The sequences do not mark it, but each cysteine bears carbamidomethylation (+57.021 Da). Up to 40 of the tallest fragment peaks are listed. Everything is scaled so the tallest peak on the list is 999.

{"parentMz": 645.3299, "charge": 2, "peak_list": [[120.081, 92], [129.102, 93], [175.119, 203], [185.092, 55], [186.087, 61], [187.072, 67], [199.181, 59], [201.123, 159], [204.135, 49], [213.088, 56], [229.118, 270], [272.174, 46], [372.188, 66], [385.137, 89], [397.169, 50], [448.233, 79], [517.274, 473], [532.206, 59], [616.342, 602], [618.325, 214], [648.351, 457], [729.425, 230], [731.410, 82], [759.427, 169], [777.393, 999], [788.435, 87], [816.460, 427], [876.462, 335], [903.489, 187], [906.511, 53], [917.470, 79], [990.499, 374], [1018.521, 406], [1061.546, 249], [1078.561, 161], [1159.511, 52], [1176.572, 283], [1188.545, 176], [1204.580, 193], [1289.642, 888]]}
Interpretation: IDANVESLLCR
Probability correct: 0.99
Elemental formula: C53H92N16O19S
Calculated monoisotopic mass: 1288.6445 Da
Precursor error: +0.6 ppm
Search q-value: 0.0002
Protein: Uncharacterized protein LOC113503382 (LOC113503382, A0A7E5WK78)
Taxon: Trichoplusia ni
Observed mass: 1288.645 Da
Residues whose order the peaks leave open: S7-L8, L9-C10
Ion assignments: y1 175.119, a2 201.123, b2 229.118, b4-NH3 397.169, y3 448.233, y5 648.351, y6 777.393, y7 876.462, y8 990.499, y9 1061.546, y10 1176.572

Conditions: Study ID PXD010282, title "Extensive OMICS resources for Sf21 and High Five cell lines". Organisms in this study: Spodoptera frugiperda and Trichoplusia ni. Sample conditions: strain: High Five; material: cells; extract: tryptic peptides, high pH reversed-phase prefractionated; method: MaxQuant Andromeda peak list, HCD FTMS. Proteolysis was carried out with trypsin. Fragment peaks have been charge-reduced to 1+ wherever their charge could be determined.